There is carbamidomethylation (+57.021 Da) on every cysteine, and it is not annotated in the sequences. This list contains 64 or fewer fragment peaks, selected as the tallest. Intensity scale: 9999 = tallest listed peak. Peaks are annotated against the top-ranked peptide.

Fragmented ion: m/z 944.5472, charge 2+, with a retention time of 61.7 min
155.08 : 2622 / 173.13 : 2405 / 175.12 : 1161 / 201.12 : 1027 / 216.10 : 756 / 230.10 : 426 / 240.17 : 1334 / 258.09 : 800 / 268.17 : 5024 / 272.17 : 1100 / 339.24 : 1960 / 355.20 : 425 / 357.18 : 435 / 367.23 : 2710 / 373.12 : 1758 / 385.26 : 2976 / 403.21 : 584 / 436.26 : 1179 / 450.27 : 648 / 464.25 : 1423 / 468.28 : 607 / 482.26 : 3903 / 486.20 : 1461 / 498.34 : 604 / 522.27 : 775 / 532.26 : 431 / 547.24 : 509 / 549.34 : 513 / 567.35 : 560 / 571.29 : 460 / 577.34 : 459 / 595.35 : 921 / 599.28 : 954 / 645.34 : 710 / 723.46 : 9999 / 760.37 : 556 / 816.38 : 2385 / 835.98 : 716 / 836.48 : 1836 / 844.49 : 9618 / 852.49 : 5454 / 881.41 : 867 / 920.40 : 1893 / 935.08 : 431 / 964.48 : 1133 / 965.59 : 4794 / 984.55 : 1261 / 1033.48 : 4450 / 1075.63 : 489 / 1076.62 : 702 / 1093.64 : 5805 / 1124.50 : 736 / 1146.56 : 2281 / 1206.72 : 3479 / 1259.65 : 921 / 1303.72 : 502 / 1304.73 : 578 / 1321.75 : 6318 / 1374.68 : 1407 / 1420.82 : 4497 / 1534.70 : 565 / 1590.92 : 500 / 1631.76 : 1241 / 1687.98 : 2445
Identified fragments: int(PG) 155.08, a2 173.13, y1 175.12, b2 201.12, int(PGI) 268.17, b4 355.20, int(DLQ) 357.18, int(VPGI) 367.23, y3 385.26, int(PQLP) 436.26, b5-H2O 450.27, b5 468.28, int(PGIVD) 482.26, y4 498.34, b6-H2O 549.34, b6 567.35, y10-NH3^2+ 595.35, y6 723.46, y15-NH3^2+ 835.98, y15^2+ 844.49, y7 852.49, y8 965.59, y9-H2O 1075.63, y9-NH3 1076.62, y9 1093.64, y10 1206.72, y11-NH3 1304.73, y11 1321.75, y12 1420.82, y14 1590.92, y15 1687.98
Sequence: TVPGIVDLQLEPQLPIR
Probability correct: 99%
Lower-ranked matches: none
Calculated monoisotopic mass: 1887.0829 Da
Error: -1.6 ppm
Bonds covered: 13 of 16
Protein match: Cation or drug efflux system protein (slr0794, Q55935)
Position in protein: 702-718
Taxon: Synechocystis sp.
Neutral mass: 1887.080 Da
Stretches of unproven order: T1-V2, P12-Q13, P15-I16
Probably mixed in: SGLPCDLILCDIEMPR [z=2] - y2 272.17, y3 403.21, y4 532.26, y5 645.34, y6 760.37, y7 920.40, y8 1033.48, y9 1146.56, y10 1259.65, y11 1374.68, y12 1534.70, y13 1631.76

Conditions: The material is from Synechocystis sp. PCC 6803 substr. GT-I. Experimental condition: strain: PCC 6803 substrain GT-I; material: cells; medium: BG-11; setting: turbidostat photobioreactor, artificial day-night light regime, 7% CO2. The enzyme used for digestion was trypsin. Run on Q Exactive HF, fragmented with HCD.